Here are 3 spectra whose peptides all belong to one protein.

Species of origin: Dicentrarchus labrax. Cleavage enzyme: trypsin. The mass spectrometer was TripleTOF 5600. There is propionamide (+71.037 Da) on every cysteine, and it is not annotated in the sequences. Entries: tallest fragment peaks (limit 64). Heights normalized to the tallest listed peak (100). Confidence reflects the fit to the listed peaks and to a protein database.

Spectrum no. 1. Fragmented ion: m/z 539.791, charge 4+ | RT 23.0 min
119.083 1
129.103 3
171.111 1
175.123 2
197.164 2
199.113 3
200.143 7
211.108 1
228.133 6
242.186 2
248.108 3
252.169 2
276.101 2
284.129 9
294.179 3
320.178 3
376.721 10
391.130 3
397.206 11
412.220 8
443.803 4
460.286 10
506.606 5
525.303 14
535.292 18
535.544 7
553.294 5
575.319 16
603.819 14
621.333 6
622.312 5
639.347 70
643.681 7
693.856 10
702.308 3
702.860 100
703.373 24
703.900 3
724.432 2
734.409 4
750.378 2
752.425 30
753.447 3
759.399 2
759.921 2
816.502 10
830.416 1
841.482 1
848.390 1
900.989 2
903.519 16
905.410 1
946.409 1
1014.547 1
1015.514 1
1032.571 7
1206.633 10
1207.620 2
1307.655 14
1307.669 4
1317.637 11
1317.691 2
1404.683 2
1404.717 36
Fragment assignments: 460.286 y4 | 575.319 y5 | 816.502 y7 | 903.519 y8 | 1032.571 y9 | 1206.633 y10 | 603.819 y10++ | 1307.669 y11 | 1404.717 y12 | 702.860 y12++ | 759.399 y13++ | 506.606 y13+++ | 643.681 y17+++ | 228.133 b2 | 639.347 b6 | 320.178 b6++ | 752.425 b7 | 376.721 b7++ | 1014.547 y9-H2O | 693.856 y12-H2O++ | 211.108 b2-NH3 | 621.333 b6-H2O | 622.312 b6-NH3 | 734.409 b7-H2O | 200.143 a2 | 724.432 a7 | 535.292 parent-H2O++++ | 242.186 internal LK | 248.108 internal TC-CO | 276.101 internal TC | 391.130 internal CES | 397.206 internal PGEL | 412.220 internal KPGE | 535.544 parent-H2O++++ isotope
Candidates:
#1 NLKPGELPTCESLKDTIAR: 99%

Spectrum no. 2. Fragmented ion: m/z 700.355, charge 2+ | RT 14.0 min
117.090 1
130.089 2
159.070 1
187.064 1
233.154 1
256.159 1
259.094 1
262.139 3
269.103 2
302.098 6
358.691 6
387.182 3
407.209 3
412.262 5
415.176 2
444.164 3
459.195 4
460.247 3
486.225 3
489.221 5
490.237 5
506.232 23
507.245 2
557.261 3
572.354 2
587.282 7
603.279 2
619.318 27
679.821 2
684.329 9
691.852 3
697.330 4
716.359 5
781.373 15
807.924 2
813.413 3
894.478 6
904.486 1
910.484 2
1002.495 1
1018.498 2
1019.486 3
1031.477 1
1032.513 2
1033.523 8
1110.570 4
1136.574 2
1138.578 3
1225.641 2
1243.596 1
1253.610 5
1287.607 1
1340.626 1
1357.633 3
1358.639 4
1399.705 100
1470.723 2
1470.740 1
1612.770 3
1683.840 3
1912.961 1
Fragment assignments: 262.139 y2 | 490.237 y4 | 587.282 y5 | 684.329 y6 | 894.478 y8 | 1243.596 y11 | 506.232 b4 | 619.318 b5 | 716.359 b6 | 358.691 b6++ | 813.413 b7 | 407.209 b7++ | 910.484 b8 | 1138.578 b10 | 1253.610 b11 | 1110.570 a10 | 691.852 parent-NH3++ | 1399.705 parent
Candidates:
#1 RSFDIPPPPMDK: 99%

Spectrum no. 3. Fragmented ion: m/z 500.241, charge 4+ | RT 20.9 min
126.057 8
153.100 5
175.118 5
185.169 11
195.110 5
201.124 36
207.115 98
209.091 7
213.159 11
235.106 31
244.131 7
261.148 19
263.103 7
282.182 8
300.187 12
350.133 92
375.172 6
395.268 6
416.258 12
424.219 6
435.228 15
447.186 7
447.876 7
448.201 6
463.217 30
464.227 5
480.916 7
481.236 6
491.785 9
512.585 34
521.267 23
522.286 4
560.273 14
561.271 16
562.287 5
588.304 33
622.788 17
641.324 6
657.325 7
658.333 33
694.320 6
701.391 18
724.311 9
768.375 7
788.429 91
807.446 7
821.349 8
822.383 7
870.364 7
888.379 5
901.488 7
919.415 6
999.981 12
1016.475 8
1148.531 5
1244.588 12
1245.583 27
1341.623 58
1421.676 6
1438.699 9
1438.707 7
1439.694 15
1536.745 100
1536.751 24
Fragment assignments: 424.219 y3 | 521.267 y4 | 658.333 y5 | 1016.475 y8 | 1244.588 y10 | 622.788 y10++ | 1341.623 y11 | 447.876 y11+++ | 1438.699 y12 | 768.375 y13++ | 512.585 y13+++ | 235.106 b2 | 350.133 b3 | 463.217 b4 | 560.273 b5 | 657.325 b6 | 244.131 y2-NH3 | 1421.676 y12-NH3 | 207.115 a2 | 263.103 internal FD | 375.172 internal MDK | 724.311 internal PMDKDH | 1439.694 y12 isotope
Candidates:
#1 SFDIPPPPMDKDHPYNK: 98%

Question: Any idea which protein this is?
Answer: Phosphoglycerate mutase (pgam2, A0A8P4GI10).

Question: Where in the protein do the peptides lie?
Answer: RSFDIPPPPMDK (118-129), SFDIPPPPMDKDHPYNK (119-135), NLKPGELPTCESLKDTIAR (145-163).

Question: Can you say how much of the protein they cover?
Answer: 15% of the sequence (37 out of 255 residues).